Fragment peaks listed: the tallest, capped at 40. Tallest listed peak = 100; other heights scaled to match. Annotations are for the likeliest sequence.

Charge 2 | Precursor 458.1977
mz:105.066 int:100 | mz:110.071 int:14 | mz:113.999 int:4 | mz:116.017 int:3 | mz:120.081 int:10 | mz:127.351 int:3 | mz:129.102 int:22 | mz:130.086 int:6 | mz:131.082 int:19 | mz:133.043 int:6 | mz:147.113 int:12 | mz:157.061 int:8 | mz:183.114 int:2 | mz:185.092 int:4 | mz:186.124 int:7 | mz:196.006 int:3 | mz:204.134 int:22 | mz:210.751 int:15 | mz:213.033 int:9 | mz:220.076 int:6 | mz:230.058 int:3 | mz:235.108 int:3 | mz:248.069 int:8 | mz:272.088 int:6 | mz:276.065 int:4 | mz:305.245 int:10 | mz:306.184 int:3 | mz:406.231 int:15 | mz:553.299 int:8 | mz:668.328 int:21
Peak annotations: 147.11: y1 +K, 204.13: y2 +G, 406.23: y4 +TT, 553.30: y5 +F, 668.33: y6 +D, 248.07: b2 +SC(cam), 129.10: y1-H2O, 130.09: y1-NH3, 186.12: y2-H2O, 230.06: b2-H2O, 220.08: a2, 120.08: imm F, 133.04: imm C(cam)
Assignment: SC(cam)DFTTGK [high]
Modifications: carbamidomethylation on C2 | Elemental formula: C37H58N10O15S | Mass error: +0.5 ppm | Intensity explained: 41% | Cleavages seen: 5 of 7 | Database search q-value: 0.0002 | Measured neutral mass: 914.381 Da

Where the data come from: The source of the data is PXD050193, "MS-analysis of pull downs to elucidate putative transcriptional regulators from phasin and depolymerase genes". The material is from Cupriavidus necator H16. Recorded for this sample: strain: Re2058/pCB113 (derived from H16); material: promoter pull-down eluate from crude protein extract; medium: mineral salts medium with canola oil and urea; treatment: promoter DNA pull-down. The enzyme used for digestion was trypsin. Acquisition instrument: Q Exactive HF. Fragment peaks have been charge-reduced to 1+ wherever their charge could be determined.